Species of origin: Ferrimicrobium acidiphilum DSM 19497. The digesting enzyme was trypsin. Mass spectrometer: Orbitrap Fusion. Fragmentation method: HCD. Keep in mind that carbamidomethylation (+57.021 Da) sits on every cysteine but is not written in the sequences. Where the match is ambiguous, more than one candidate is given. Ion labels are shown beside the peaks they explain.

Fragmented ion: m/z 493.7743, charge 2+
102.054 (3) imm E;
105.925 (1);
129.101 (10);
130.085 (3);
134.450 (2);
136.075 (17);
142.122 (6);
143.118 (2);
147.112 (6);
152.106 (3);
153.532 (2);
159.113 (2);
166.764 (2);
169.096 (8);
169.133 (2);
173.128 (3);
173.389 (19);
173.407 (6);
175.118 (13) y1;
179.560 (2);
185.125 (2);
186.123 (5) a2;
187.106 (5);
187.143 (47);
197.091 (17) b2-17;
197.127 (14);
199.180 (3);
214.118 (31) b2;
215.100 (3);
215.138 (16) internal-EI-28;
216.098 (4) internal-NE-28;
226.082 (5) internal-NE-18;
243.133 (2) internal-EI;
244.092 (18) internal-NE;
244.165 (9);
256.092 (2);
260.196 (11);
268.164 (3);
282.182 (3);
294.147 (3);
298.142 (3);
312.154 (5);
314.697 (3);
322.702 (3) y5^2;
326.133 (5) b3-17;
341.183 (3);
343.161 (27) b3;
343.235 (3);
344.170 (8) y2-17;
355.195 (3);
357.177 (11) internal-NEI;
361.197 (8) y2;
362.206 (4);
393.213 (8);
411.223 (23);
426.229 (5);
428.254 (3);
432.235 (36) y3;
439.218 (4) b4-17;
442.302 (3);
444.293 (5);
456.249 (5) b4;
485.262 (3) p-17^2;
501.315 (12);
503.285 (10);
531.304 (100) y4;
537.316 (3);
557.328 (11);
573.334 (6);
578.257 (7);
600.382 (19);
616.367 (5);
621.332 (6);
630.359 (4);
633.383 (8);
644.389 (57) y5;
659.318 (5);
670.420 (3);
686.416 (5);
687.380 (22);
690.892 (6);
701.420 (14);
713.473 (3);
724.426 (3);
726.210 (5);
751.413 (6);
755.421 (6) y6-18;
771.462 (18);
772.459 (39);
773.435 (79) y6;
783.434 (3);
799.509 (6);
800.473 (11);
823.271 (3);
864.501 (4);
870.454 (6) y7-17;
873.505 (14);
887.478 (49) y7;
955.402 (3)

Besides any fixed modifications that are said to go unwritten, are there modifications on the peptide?
None.

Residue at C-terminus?
Arginine, symbol R.

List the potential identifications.
VNEIVAWR
P(correct): 99%
Probably co-isolated: VSIGADLVGR (2+), giving b2 187.106, b5 428.254, y4 444.293, y6 630.359, y7 687.380